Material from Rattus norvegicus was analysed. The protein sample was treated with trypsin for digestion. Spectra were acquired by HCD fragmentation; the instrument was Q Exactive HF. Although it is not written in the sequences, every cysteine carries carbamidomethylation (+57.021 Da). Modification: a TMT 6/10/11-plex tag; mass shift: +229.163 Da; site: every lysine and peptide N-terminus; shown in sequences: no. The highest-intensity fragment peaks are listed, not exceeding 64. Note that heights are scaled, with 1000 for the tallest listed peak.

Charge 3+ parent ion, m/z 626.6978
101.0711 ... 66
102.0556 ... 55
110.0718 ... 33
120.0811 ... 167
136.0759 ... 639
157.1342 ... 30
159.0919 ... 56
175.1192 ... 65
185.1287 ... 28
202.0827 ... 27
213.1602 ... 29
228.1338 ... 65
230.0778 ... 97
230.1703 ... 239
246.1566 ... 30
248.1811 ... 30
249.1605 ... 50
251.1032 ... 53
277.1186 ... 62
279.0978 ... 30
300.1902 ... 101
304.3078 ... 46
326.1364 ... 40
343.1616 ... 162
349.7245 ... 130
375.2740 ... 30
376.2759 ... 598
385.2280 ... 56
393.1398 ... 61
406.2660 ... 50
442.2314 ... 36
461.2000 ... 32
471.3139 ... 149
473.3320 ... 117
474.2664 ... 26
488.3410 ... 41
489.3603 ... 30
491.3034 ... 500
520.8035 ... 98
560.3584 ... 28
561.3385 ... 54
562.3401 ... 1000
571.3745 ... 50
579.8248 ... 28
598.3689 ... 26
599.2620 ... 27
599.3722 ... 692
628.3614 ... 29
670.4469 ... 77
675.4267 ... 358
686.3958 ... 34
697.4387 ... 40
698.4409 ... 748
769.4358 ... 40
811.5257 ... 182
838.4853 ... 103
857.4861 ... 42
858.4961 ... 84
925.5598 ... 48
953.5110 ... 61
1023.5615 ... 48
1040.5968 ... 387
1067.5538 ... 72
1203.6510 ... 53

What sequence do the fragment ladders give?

The precursor at m/z 626.6978, charge 3+, has a neutral mass of 1877.072 Da.

y ladder from the C-terminus, baseline water + proton = 19.018:
y1 376.2759: +357.2581 = K(+229.16)
y2 491.3034: +115.0275 = D
y3 562.3401: +71.0367 = A
y4 675.4267: +113.0866 = L/I
y5 838.4853: +163.0586 = Y
y6 953.5110: +115.0257 = D
y7 1067.5538: +114.0428 = N
Subtracting the last y ion from MH+: 810.53 = an unresolved gap

b ladder (N-terminus first), start = proton (1.007):
b ion 471.3139: +470.3066 = maybe L/I + Q, after taking off the terminal +229.16; order not shown
b ion 599.3722: +128.0583 = Q
b ion 698.4409: +99.0687 = V
b ion 811.5257: +113.0848 = L/I
b ion 925.5598: +114.0341 = N
b ion 1040.5968: +115.0370 = D
b ion 1203.6510: +163.0542 = Y

Together the steps give <gap 470.3066>QVLNDYLADK, with each open stretch written as its mass. I and L are not distinguished.

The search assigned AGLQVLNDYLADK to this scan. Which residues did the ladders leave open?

[+229.1629]-AGL accounts for the 470.3066 gap (calc. 470.306).
Peptide mass: 1877.066 Da (calculated).

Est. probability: 99%
Explained peaks: 101.0711 = imm Q; 136.0759 = imm Y; 157.1342 = int LA-CO; 185.1287 = int LA; 202.0827 = int ND-CO; 213.1602 = int VL; 228.1338 = int QV; 230.0778 = int ND; 230.1703 = tag ion; 246.1566 = y2(2+); 251.1032 = int DY-CO; 279.0978 = int DY; 343.1616 = int LND; 376.2759 = y1; 393.1398 = int NDY; 442.2314 = int VLND; 471.3139 = b3; 491.3034 = y2; 562.3401 = y3; 571.3745 = a4; 599.3722 = b4; 670.4469 = a5; 675.4267 = y4; 698.4409 = b5; 811.5257 = b6; 838.4853 = y5; 925.5598 = b7; 953.5110 = y6; 1023.5615 = b8-NH3; 1040.5968 = b8; 1067.5538 = y7; 1203.6510 = b9